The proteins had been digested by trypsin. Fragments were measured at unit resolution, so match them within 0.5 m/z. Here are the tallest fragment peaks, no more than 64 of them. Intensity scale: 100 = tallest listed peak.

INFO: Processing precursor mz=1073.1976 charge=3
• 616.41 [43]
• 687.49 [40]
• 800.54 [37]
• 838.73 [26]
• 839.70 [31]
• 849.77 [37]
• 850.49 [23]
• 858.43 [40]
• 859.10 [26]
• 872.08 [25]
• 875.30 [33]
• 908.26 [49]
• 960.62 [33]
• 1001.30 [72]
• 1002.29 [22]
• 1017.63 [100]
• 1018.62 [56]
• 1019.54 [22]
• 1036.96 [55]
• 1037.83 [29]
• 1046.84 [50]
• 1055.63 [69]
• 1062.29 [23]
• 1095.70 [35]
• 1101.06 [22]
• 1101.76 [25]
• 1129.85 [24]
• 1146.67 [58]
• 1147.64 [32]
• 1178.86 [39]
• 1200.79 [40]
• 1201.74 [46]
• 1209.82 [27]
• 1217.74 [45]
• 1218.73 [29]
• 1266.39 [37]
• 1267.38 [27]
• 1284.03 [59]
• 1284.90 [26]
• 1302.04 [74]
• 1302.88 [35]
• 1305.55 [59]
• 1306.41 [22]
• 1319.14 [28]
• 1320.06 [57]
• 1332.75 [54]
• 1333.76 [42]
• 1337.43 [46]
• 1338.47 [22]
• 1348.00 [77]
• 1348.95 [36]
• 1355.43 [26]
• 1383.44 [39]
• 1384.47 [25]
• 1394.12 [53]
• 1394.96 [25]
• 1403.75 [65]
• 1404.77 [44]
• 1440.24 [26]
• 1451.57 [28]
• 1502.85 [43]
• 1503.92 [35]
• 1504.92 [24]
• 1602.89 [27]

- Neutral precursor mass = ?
  The neutral mass is 3216.571 Da, from (m/z − 1.00728) × 3.

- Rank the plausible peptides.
  LPELAGAGEEGAPSHTVVVADAEGC(cam)LAALDAAR
Posterior probability: 99%
Next best: none close

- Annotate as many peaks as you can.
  [(616.41, "y6+"), (687.49, "y7+"), (800.54, "y8+"), (858.43, "b18++"), (908.26, "b19++"), (960.62, "y9+"), (1001.30, "b21++"), (1017.63, "y10+"), (1018.62, "y10+ M+1"), (1036.96, "b22++"), (1062.29, "y21++"), (1095.70, "b12+"), (1101.06, "b23++"), (1129.85, "b24++"), (1146.67, "y11+"), (1147.64, "y11+ M+1"), (1209.82, "b25++"), (1217.74, "y12+"), (1218.73, "y12+ M+1"), (1266.39, "b26++"), (1284.03, "y26++"), (1302.04, "b27++"), (1319.14, "y27++"), (1332.75, "y13+"), (1333.76, "y13+ M+1"), (1337.43, "b28++"), (1348.00, "y28++"), (1383.44, "y29++"), (1394.12, "b29++"), (1403.75, "y14+"), (1404.77, "y14+ M+1"), (1451.57, "b30++"), (1502.85, "y15+"), (1503.92, "y15+ M+1")]

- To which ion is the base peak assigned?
  The peak at m/z 1017.63 comes from y10+, that is, the last 10 residues (GCLAALDAAR), charge 1+.

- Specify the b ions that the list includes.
  b12, b18, b19, b21, b22, b23, b24, b25, b26, b27, b28, b29 and b30.

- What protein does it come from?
  V-SNARE coiled-coil homology domain-containing protein (CHLRE_12g558250v5, A0A2K3D5P0), residues 715 to 747.